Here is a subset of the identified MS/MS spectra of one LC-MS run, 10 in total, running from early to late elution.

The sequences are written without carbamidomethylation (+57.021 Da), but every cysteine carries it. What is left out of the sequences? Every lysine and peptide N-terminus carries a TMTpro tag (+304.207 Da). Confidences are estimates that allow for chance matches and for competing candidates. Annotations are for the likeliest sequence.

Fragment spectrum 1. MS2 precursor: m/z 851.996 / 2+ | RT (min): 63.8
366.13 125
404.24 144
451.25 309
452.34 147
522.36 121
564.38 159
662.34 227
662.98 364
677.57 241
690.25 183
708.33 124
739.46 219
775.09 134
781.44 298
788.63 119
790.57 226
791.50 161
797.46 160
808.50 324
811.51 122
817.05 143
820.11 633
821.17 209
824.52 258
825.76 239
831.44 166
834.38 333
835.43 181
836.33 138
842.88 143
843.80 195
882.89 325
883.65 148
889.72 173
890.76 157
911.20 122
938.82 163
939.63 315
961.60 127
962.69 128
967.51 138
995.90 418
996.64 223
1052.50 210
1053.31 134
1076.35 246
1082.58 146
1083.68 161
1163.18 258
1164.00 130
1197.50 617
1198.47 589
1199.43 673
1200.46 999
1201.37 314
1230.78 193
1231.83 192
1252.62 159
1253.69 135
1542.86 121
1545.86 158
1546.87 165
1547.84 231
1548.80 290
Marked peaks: 451.25 (y1), 522.36 (y2), 708.33 (y4), 967.51 (y6), 1082.58 (b7), 1252.62 (b9), 842.88 (precursor-H2O++), 1253.69 (b9 iso1)
Suggested sequence: GFINMQSVAK
Certainty: 0.90

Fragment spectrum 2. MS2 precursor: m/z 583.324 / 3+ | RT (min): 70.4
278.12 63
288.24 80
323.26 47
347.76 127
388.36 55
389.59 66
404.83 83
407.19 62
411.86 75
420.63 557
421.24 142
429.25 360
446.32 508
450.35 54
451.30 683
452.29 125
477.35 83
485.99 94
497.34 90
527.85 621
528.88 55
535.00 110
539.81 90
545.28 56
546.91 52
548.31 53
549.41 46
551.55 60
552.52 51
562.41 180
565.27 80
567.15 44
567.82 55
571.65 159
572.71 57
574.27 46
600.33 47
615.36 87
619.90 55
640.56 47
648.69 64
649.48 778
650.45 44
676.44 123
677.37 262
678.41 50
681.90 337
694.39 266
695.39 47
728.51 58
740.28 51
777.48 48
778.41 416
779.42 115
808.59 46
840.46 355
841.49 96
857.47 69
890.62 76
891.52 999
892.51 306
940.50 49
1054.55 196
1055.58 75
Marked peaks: 451.30 (y1), 694.39 (y3), 347.76 (y3++), 857.47 (y4), 429.25 (y4++), 485.99 (y5++), 615.36 (b2), 778.41 (b3), 891.52 (b4), 446.32 (b4++), 1054.55 (b5), 527.85 (b5++), 649.48 (b7++), 562.41 (y2-H2O), 676.44 (y3-H2O), 677.37 (y3-NH3), 678.41 (y3-NH3 iso1), 695.39 (y3 iso1), 779.42 (b3 iso1), 892.51 (b4 iso1), 1055.58 (b5 iso1)
Suggested sequence: FYYIYNEK
Certainty: 0.99

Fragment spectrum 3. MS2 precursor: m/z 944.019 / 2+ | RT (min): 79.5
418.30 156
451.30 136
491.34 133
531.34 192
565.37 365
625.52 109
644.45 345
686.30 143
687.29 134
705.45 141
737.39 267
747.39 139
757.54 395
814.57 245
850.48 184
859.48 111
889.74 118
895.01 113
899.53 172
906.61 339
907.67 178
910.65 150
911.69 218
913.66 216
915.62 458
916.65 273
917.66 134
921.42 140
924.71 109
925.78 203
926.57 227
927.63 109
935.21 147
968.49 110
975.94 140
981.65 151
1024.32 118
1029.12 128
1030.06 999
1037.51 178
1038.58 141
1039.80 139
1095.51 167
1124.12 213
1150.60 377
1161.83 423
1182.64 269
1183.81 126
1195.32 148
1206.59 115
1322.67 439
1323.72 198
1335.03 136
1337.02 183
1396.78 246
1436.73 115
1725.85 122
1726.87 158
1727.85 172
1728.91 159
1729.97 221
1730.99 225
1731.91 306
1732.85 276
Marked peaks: 451.30 (y1), 565.37 (y2), 737.39 (y4), 850.48 (y5), 981.65 (y6), 1095.51 (y7), 1182.64 (y8), 1396.78 (y10), 491.34 (b1), 705.45 (b3), 906.61 (b5), 1037.51 (b6), 1150.60 (b7), 1322.67 (b9), 1436.73 (b10), 935.21 (precursor-H2O++), 907.67 (b5 iso1), 1038.58 (b6 iso1), 1183.81 (y8 iso1), 1323.72 (b9 iso1)
Suggested sequence: WTLSNMLGDNK
Certainty: 0.99

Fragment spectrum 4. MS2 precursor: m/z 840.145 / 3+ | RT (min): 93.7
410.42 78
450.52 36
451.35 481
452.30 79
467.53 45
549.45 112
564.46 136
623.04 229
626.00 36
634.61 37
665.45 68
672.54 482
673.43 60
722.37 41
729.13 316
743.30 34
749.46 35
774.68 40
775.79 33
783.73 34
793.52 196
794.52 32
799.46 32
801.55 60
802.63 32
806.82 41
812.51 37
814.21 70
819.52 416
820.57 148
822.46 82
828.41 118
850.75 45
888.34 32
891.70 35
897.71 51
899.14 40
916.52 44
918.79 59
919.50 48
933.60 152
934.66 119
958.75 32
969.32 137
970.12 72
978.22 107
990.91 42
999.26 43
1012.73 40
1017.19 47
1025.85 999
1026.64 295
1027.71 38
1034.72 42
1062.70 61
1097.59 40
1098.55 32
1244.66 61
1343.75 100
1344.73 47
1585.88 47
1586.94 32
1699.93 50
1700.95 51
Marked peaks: 451.35 (y1), 564.46 (y2), 665.45 (y3), 722.37 (y4), 819.52 (y5), 410.42 (y5++), 933.60 (y6), 1062.70 (y7), 749.46 (b4), 1097.59 (b7), 549.45 (b7++), 1244.66 (b8), 623.04 (b8++), 1343.75 (b9), 672.54 (b9++), 729.13 (b10++), 1585.88 (b11), 1699.93 (b12), 899.14 (b13++), 978.22 (b15++), 1034.72 (b16++), 801.55 (y5-H2O), 969.32 (b15-H2O++), 1025.85 (b16-H2O++), 452.30 (y1 iso1), 802.63 (y5-H2O iso1), 820.57 (y5 iso1), 1098.55 (b7 iso1), 1344.73 (b9 iso1), 1586.94 (b11 iso1), 1700.95 (b12 iso1)
Suggested sequence: SPLFGQYFVLENPGTIK
Certainty: 0.99

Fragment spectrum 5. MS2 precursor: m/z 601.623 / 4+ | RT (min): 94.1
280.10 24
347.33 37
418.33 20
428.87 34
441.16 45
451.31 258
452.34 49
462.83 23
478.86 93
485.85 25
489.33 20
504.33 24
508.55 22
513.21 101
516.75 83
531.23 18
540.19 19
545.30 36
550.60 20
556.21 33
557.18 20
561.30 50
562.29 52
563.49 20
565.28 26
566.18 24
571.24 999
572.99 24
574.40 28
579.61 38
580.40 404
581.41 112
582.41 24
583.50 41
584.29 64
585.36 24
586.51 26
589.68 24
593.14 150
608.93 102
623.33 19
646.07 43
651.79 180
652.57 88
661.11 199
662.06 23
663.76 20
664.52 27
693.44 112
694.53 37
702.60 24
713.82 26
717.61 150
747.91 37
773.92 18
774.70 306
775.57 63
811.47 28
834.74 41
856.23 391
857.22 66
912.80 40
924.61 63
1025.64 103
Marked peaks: 451.31 (y1), 580.40 (y2), 693.44 (y3), 418.33 (b1), 661.11 (b6++), 717.61 (b7++), 774.70 (b8++), 856.23 (b9++), 912.80 (b10++), 452.34 (y1 iso1), 581.41 (y2 iso1), 694.53 (y3 iso1)
Suggested sequence: ILKEDILNYLEK
Certainty: 0.99

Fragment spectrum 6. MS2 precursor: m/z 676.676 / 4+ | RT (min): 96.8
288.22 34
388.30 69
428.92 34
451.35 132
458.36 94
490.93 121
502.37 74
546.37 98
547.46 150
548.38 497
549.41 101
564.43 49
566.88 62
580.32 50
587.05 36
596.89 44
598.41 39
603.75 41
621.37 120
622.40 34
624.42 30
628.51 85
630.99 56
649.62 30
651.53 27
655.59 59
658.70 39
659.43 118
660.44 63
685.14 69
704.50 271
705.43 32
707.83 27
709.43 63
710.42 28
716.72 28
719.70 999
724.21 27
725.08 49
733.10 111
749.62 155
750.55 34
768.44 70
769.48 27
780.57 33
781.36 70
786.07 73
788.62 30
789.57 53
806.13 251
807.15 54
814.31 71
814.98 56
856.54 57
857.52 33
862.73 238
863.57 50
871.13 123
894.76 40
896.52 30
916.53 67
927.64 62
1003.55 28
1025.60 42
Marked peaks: 451.35 (y1), 548.38 (y2), 490.93 (y3++), 547.46 (y4++), 725.08 (y7++), 894.76 (y10++), 546.37 (b2), 916.53 (b5), 628.51 (b8++), 749.62 (b10++), 806.13 (b11++), 862.73 (b12++), 549.41 (y2 iso1)
Suggested sequence: LQEQLPELLEIIKPK
Certainty: 0.99

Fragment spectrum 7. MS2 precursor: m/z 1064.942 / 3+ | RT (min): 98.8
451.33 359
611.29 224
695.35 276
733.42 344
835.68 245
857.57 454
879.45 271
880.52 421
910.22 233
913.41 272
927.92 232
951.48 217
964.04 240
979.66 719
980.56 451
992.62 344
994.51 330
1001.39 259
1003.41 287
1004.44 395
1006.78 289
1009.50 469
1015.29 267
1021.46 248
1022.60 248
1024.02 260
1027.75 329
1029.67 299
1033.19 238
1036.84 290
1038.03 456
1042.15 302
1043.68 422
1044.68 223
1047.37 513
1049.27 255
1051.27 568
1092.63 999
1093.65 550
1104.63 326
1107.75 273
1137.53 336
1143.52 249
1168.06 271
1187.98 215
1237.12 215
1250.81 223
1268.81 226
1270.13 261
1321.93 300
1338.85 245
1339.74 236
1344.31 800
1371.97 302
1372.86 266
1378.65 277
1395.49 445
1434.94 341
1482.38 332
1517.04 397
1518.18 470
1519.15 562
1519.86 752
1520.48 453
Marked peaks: 451.33 (y1), 1051.27 (y12++), 1338.85 (y17++), 1395.49 (y18++), 733.42 (b4), 880.52 (b5), 1092.63 (b7), 1371.97 (b18++), 979.66 (b6 or y3-H2O), 1107.75 (y13++ or y4-H2O), 1093.65 (b7 iso1)
Suggested sequence: VISEFVIPSVYWVEDQNKK
Certainty: 0.90

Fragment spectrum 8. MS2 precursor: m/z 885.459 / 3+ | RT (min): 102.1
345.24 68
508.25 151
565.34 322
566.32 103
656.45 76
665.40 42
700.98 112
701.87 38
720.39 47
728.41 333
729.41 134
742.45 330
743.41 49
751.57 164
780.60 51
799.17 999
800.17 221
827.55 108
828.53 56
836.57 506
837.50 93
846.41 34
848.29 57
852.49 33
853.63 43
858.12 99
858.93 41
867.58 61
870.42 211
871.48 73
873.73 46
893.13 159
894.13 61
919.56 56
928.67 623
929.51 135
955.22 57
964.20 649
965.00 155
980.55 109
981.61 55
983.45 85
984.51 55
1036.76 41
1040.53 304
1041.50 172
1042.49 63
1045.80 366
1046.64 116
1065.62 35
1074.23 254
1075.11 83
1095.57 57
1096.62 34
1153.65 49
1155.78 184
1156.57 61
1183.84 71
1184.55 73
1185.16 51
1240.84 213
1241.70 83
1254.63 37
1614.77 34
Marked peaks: 345.24 (y3), 508.25 (y4), 565.34 (y5), 728.41 (y6), 870.42 (y8), 983.45 (y9), 1040.53 (y10), 1153.65 (y11), 1254.63 (y12), 780.60 (y15++), 720.39 (b4), 867.58 (b5), 980.55 (b6), 1095.57 (b7), 700.98 (b10++), 751.57 (b11++), 1614.77 (b12), 836.57 (b13++), 893.13 (b14++), 928.67 (b15++), 964.20 (b16++), 1045.80 (b17++), 1074.23 (b18++), 1155.78 (b19++), 1240.84 (b21++), 852.49 (y8-H2O), 742.45 (b11-H2O++), 799.17 (b12-H2O++), 827.55 (b13-H2O++), 919.56 (b15-H2O++), 955.22 (b16-H2O++), 566.32 (y5 iso1), 729.41 (y6 iso1), 871.48 (y8 iso1), 981.61 (b6 iso1), 984.51 (y9 iso1), 1041.50 (y10 iso1), 1096.62 (b7 iso1)
Suggested sequence: LAACFLDSM[Oxidation]ATLGLAAYGYGIR
Certainty: 0.99

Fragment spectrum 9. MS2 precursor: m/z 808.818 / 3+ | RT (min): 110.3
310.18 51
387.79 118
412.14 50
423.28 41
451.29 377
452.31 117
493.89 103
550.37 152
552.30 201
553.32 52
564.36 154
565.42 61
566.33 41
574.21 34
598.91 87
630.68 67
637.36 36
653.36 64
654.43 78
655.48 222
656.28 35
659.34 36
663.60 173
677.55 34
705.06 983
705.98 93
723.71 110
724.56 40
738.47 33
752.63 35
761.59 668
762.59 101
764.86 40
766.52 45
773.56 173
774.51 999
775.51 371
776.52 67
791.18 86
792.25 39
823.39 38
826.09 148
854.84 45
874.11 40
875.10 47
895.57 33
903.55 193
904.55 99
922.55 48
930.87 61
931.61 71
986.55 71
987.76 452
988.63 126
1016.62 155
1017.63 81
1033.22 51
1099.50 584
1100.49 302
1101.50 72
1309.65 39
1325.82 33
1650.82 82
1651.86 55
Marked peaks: 451.29 (y1), 564.36 (y2), 677.55 (y3), 774.51 (y4), 387.79 (y4++), 903.55 (y5), 1016.62 (y6), 1325.82 (y9), 663.60 (y9++), 823.39 (b4), 986.55 (b5), 493.89 (b5++), 1099.50 (b6), 598.91 (b7++), 1309.65 (b8), 655.48 (b8++), 705.06 (b9++), 761.59 (b10++), 1650.82 (b11), 826.09 (b11++), 987.76 (b14++), 654.43 (y9-H2O++), 752.63 (b10-H2O++), 452.31 (y1 iso1), 565.42 (y2 iso1), 775.51 (y4 iso1), 904.55 (y5 iso1), 1017.63 (y6 iso1), 1100.49 (b6 iso1), 1651.86 (b11 iso1)
Suggested sequence: DFQQYLPLVIEPLIK
Certainty: 0.99

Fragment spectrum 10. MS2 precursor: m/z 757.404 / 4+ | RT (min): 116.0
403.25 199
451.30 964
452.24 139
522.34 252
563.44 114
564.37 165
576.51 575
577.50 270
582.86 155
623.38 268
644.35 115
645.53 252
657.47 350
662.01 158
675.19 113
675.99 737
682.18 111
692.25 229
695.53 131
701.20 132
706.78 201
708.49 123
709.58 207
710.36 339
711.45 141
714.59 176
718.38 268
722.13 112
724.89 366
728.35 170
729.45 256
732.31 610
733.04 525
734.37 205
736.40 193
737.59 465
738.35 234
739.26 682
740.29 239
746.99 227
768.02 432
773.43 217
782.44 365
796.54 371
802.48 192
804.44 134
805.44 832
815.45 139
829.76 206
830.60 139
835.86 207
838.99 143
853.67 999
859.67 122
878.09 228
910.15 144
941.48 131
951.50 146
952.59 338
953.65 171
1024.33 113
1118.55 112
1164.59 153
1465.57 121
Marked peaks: 451.30 (y1), 522.34 (y2), 623.38 (y3), 718.38 (y9++), 746.99 (y10++), 782.44 (y11++), 838.99 (y12++), 645.53 (b4), 815.45 (b6), 1164.59 (b9), 675.99 (b10++), 732.31 (b11++), 768.02 (b12++), 796.54 (b13++), 878.09 (b14++), 734.37 (y4-H2O), 452.24 (y1 iso1)
Suggested sequence: GALVLGYEGWLAGYQMNFETAK
Certainty: 0.90

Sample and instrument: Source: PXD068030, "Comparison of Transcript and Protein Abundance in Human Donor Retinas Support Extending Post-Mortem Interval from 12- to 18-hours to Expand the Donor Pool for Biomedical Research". The sample was taken from Homo sapiens. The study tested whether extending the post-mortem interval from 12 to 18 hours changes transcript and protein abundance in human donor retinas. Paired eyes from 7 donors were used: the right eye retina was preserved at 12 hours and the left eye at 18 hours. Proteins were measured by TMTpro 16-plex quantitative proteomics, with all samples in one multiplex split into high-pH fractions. The protein sample was treated with trypsin for digestion. These are CID spectra acquired on Orbitrap Eclipse. Fragment tolerance: 0.5 m/z.